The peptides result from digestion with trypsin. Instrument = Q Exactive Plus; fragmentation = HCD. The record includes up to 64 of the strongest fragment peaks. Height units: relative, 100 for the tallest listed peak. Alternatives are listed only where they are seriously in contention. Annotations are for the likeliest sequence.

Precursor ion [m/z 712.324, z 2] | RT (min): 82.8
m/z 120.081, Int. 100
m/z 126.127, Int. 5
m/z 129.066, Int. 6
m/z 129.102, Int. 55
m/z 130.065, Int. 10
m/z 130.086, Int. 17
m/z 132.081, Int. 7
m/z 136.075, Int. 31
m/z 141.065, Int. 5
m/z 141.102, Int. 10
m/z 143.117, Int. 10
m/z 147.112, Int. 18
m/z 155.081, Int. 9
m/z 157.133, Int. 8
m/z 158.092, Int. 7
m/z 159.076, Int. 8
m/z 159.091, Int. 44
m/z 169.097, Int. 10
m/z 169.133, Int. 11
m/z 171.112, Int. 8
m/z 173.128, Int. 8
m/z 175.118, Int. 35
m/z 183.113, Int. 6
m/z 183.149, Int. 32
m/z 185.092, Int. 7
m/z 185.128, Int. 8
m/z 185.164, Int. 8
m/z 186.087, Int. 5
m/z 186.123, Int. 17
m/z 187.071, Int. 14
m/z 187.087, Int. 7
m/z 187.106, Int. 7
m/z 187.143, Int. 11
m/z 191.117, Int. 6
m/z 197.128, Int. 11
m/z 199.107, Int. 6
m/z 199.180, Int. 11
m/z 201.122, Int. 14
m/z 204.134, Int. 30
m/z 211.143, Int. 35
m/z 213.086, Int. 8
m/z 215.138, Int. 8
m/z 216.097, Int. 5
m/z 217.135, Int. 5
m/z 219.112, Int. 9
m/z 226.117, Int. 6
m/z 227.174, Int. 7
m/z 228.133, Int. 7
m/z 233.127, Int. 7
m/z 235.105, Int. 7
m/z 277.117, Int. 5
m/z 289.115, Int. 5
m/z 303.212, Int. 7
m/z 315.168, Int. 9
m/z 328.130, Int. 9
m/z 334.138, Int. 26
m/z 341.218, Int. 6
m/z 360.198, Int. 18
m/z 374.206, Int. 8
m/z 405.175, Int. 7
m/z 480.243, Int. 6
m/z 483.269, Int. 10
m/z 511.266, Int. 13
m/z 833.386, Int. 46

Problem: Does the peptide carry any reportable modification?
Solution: No, there is none to report.

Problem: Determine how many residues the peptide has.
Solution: 13 residues in total.

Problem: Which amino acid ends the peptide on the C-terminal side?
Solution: Residue: arginine (R).

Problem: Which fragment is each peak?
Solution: 175.118 -> y1; 360.198 -> y3; 833.386 -> y8; 187.071 -> b2; 334.138 -> b3; 405.175 -> b4; 158.092 -> y1-17; 159.076 -> a2; 120.081 -> imm(F); 159.091 -> imm(W)

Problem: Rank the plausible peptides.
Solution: GEFAWPGFGDNAR
Probability: 0.98

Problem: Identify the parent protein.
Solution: Phosphoenolpyruvate carboxykinase [GTP] (CRU78_05440, A0A6A7RR25, Candidatus Accumulibacter), residues 512 to 524 (shared; other genes: 2).

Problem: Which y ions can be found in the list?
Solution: y1, y3 and y8.